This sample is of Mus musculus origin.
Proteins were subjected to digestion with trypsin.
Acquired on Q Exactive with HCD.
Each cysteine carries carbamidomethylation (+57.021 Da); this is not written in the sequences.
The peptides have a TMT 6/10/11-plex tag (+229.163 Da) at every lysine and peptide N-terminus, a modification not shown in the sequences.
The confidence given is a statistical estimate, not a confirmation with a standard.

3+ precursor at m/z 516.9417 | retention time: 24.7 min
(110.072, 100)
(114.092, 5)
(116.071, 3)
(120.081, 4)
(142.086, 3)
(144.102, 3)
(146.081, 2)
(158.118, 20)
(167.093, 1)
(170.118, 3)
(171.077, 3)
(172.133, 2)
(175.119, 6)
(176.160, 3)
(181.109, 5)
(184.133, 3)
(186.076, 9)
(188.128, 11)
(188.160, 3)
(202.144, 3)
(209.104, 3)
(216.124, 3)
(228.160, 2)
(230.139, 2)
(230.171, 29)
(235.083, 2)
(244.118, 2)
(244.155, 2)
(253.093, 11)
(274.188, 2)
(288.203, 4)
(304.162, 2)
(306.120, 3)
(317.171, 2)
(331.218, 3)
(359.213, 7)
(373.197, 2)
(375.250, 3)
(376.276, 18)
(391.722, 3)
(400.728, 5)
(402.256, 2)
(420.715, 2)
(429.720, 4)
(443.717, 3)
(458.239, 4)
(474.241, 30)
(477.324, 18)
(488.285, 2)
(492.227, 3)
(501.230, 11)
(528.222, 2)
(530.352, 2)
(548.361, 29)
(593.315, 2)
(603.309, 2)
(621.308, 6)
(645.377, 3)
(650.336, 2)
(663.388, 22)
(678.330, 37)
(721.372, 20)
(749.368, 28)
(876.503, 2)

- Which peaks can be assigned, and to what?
  y1 +K 376.276, y2 +T 477.324, y3 +A 548.361, y4 +D 663.388, y5²⁺ +H 400.728, b1 +E 359.213, b2 +D 474.241, b3 +F 621.308, b4 +G 678.330, b5 +A 749.368, b6²⁺ +H 443.717, b7²⁺ +D 501.230, y3-H2O 530.352, y4-H2O 645.377, y5-H2O²⁺ 391.722, b7-H2O²⁺ 492.227, a1 331.218, a3 593.315, a4 650.336, a5 721.372, internal-AH-CO 181.109, internal-AH 209.104, internal-HD 253.093, Imm-H 110.072, Imm-F 120.081, cleaved tag 230.171

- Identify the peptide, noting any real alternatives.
  EDFGAHDATK [high, 99%]